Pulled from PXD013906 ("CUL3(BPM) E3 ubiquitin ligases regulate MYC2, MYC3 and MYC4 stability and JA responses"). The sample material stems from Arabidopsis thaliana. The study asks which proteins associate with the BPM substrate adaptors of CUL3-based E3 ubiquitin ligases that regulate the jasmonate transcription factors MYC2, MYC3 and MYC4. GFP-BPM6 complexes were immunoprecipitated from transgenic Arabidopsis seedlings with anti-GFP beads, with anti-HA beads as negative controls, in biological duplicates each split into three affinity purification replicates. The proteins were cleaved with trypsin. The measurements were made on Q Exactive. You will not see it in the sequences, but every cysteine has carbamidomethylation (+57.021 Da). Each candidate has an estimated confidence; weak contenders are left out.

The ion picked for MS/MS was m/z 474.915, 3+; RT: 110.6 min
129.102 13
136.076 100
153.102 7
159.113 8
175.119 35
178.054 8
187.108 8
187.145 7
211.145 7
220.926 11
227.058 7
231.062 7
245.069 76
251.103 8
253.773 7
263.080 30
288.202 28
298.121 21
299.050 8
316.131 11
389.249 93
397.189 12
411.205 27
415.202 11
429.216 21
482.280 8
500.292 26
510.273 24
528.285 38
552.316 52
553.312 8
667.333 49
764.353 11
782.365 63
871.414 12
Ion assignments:
- 136.08: imm. Y
- 159.11: internal SV-CO
- 175.12: y1
- 187.11: internal SV
- 211.15: b2
- 231.06: internal DD
- 288.20: y2
- 298.12: internal PMS-H2O
- 316.13: internal PMS
- 389.25: y3
- 411.21: b4-H2O
- 415.20: internal PMSV
- 429.22: b4
- 500.29: a5
- 510.27: b5-H2O
- 528.29: b5
- 552.32: y4
- 667.33: y5
- 764.35: y6-H2O
- 782.37: y6
- 871.41: b8
Sequence: LPMSVIDDYTIR
Confidence: 99%
PTMs: none | Calculated mass: 1421.7225 Da | Explained intensity: 76% | Bonds covered: 9 of 11 | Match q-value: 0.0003 | From protein: NAD(P)H-quinone oxidoreductase subunit I, chloroplastic (ndhI, P56755) | Location: 145-156 | Species: Arabidopsis thaliana | Order not shown by the fragments: L1-P2, M3-S4